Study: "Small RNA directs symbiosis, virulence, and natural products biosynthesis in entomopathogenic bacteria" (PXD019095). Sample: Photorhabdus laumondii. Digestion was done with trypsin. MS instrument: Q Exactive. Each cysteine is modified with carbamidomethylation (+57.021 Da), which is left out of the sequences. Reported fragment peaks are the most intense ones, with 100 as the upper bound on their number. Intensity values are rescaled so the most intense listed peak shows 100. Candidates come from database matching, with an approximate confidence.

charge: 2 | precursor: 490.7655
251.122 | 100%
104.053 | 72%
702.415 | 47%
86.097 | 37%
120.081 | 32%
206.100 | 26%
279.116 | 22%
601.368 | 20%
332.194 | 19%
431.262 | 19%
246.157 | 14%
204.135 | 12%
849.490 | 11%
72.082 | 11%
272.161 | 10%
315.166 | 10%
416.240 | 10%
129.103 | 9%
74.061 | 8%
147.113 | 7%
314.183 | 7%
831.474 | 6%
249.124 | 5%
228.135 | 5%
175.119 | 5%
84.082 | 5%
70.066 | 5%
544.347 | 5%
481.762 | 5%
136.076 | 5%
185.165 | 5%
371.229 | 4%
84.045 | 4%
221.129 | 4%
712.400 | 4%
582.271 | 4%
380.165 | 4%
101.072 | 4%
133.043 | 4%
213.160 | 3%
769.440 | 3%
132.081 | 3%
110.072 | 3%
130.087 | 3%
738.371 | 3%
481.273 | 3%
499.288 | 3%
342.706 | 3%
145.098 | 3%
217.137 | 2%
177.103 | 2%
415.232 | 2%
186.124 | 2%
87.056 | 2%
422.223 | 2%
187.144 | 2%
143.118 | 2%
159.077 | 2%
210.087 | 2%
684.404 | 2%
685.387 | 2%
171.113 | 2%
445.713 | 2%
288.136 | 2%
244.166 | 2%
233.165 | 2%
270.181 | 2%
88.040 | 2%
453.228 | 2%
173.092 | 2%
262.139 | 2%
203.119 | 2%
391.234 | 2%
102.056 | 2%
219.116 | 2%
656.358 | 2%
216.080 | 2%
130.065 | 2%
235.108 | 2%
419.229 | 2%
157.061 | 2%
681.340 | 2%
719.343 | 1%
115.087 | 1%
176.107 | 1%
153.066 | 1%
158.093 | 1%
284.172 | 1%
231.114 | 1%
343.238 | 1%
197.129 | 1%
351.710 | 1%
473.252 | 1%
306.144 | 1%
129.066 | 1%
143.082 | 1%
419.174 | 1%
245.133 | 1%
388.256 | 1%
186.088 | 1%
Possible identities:
#1 MFTGIVQGK 99%
Molecular formula: C44H73N11O12S; Bonds covered: 8 of 8; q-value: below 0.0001; Source protein: Riboflavin synthase (GPY51_02065, A0A6L9JIE9); Protein positions: 1-9; Organism: Photorhabdus laumondii; Measured neutral mass: 979.516 Da; Residues the ladder does not order: none
Ion assignments: y1 at 147.113, y2 at 204.135, y3 at 332.194, y4 at 431.262, y5 at 544.347, y6 at 601.368, y7 at 702.415, y7²⁺ at 351.710, y8 at 849.490, b2 at 279.116, b3 at 380.165, y1-H2O at 129.103, y1-NH3 at 130.087, y2-H2O at 186.124, y3-H2O at 314.183, y3-NH3 at 315.166, y7-H2O at 684.404, y7-NH3 at 685.387, y7-H2O²⁺ at 342.706, y8-H2O at 831.474, y8-H2O²⁺ at 416.240, b4-H2O at 419.174, a2 at 251.122, p-H2O²⁺ at 481.762, internal-GI-CO at 143.118, internal-QG-CO at 158.093, internal-TG at 159.077, internal-GI at 171.113, internal-IV-CO at 185.165, internal-QG at 186.088, internal-IV at 213.160, internal-FT-CO at 221.129, internal-VQ at 228.135, internal-FT-H2O at 231.114, internal-FT at 249.124, internal-GIV at 270.181, internal-TGI at 272.161, internal-FTG-H2O at 288.136, internal-FTG at 306.144, internal-TGIV at 371.229, internal-FTGI at 419.229, immonium V at 72.082, immonium T at 74.061, immonium Q-NH3 at 84.045, immonium K-NH3 at 84.082, immonium L/I at 86.097, immonium Q at 101.072, immonium M at 104.053, immonium F at 120.081